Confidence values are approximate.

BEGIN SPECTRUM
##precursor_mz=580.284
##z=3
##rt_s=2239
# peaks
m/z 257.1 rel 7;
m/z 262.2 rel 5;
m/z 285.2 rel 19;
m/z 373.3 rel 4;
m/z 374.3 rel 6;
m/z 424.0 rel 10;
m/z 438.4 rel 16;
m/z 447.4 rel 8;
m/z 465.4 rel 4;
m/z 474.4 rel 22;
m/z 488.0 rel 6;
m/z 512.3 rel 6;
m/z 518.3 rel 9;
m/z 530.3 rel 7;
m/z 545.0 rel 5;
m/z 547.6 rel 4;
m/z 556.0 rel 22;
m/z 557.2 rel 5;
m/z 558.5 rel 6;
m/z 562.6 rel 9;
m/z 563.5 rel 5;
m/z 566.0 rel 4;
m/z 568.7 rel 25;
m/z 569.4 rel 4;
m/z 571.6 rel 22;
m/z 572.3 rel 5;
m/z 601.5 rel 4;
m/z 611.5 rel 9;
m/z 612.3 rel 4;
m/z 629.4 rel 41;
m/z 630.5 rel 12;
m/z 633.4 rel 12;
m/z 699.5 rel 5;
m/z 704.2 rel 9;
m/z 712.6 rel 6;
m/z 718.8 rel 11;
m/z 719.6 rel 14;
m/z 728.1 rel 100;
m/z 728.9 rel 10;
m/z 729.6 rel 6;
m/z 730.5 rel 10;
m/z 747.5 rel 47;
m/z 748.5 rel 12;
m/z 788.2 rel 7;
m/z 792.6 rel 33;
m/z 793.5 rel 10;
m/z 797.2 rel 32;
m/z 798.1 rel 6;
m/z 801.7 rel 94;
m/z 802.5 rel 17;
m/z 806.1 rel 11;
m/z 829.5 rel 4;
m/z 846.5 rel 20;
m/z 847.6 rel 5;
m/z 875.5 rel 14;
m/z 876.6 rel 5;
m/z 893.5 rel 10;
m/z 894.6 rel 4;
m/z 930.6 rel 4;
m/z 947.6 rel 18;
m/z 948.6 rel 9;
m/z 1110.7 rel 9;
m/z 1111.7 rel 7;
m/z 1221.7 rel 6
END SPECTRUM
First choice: HFGSTVYTVNDKQDK
Est. probability: 0.99
Other candidates: none
Modified residues: none
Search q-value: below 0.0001
Protein: Uncharacterized protein (NWMN_2434, A0A0H3KAH3)
Order not shown by the fragments: S4-T5, K12-Q13
Peaks accounted for:
257.1,a2
262.2,y2
285.2,b2
373.3,y3-17
374.3,y6^2
424.0,y7^2
438.4,b8-18^2
447.4,b8^2
465.4,y8-18^2
474.4,y8^2
512.3,b5-18
518.3,y4
530.3,b5
545.0,b10-18^2
556.0,y9^2
611.5,b11^2 or b6-18
629.4,b6
630.5,b6 13C
633.4,y5
699.5,y12^2
728.1,y13^2
747.5,y6
748.5,y6 13C
792.6,b7
793.5,b7 13C
797.2,b14^2
801.7,y14^2
829.5,y7-17
846.5,y7
847.6,y7 13C
875.5,b8-18
876.6,b8-18 13C
893.5,b8
894.6,b8 13C
930.6,y8-17
947.6,y8
948.6,y8 13C
1110.7,y9
1111.7,y9 13C
1221.7,b11

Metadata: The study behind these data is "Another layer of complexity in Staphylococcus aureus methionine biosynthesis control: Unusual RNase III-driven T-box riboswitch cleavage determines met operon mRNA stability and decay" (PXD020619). Biological source: Staphylococcus aureus subsp. aureus str. Newman. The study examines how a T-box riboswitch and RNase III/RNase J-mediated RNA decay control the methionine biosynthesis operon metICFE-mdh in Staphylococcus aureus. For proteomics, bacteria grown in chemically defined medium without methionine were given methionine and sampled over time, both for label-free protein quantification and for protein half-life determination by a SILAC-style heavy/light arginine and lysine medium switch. Digest: trypsin. The spectra were recorded with CID fragmentation. Fragment tolerance: 0.5 m/z.